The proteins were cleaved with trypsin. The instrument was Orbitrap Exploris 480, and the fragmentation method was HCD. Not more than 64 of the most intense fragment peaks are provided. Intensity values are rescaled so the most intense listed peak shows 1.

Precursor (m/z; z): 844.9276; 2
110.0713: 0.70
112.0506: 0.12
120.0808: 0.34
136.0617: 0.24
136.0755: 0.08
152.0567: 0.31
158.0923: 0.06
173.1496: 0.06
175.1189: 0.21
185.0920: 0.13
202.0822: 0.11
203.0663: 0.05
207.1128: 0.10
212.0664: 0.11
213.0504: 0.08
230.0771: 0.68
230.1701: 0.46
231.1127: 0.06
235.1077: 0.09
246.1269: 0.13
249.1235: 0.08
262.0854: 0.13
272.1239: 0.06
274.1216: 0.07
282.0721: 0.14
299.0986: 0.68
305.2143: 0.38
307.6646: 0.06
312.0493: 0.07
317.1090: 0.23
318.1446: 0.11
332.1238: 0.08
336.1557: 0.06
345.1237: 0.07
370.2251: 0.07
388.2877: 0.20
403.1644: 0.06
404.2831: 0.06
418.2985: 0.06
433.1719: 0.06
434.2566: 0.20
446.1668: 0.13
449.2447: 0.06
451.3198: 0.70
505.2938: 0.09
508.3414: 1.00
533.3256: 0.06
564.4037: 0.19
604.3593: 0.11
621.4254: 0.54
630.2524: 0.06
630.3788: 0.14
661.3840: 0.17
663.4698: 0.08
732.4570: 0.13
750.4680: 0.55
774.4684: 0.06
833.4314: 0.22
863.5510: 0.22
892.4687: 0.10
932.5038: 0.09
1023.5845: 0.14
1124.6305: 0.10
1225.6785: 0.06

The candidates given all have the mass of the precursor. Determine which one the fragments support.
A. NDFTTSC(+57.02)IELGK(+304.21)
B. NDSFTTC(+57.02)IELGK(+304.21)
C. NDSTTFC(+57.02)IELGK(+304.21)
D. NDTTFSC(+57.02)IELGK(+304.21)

NDSFTTC(+57.02)IELGK(+304.21) (B). b and y ions that find a matching peak: 7 for A, 10 for B, 8 for C and 7 for D.

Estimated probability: 0.99
Fragment assignments:
508.3414  y2
451.3198  y1
230.0771  b2
299.0986  b3-H2O
750.4680  y4
621.4254  y3
305.2143  tag ion
120.0808  immonium F
317.1090  b3
863.5510  y5
1023.5845  y6
446.1668  b4-H2O
262.0854  internal TC(+57.02)
246.1269  internal C(+57.02)I-CO
732.4570  y4-H2O
212.0664  b2-H2O
318.1446  internal SFT-H2O
202.0822  a2
207.1128  internal SF-CO
1124.6305  y7
235.1077  internal SF
213.0504  b2-NH3
249.1235  internal FT
274.1216  internal C(+57.02)I
336.1557  internal SFT
403.1644  internal C(+57.02)IE
1225.6785  y8
231.1127  internal FT-H2O
203.0663  internal DS